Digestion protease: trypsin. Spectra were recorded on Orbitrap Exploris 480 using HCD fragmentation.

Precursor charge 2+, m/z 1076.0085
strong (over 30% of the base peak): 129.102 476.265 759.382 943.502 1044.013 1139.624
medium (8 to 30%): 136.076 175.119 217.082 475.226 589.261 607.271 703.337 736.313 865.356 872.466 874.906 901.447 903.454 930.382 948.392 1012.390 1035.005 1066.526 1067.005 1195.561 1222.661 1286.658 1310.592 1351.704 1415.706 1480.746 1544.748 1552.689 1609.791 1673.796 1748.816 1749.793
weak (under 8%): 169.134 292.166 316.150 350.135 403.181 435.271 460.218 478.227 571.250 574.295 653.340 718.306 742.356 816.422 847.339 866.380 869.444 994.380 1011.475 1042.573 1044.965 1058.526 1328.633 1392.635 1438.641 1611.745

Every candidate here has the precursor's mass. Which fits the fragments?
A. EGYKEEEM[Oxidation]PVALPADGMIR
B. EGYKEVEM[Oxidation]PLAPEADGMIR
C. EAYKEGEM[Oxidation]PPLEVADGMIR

Option: A; peptide: EGYKEEEM[Oxidation]PVALPADGMIR.

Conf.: very high
Assigned peaks: imm. Y 136.076, y_1 175.119, int YK 292.166, b_3 350.135, b_4-H2O 460.218, y_4 476.265, b_4 478.227, b_5-H2O 589.261, b_5 607.271, b_6-H2O 718.306, b_6 736.313, y_7-NH3 742.356, y_7 759.382, b_7-H2O 847.339, b_7 865.356, y_16-CH4SO²⁺ 869.444, y_8 872.466, y_16²⁺ 901.447, y_9 943.502, b_8-CH4SO 948.392, b_8-H2O 994.380, y_18²⁺ 1011.475, b_8 1012.390, y_10 1042.573, precursor-CH4SO²⁺ 1044.013, precursor-H2O²⁺ 1067.005, y_11 1139.624, y_12-CH4SO 1222.661, y_12 1286.658, b_12-CH4SO 1328.633, y_13-CH4SO 1351.704, b_12 1392.635, y_13 1415.706, y_14-CH4SO 1480.746, y_14 1544.748, y_15-CH4SO 1609.791, b_15-CH4SO 1611.745, y_15 1673.796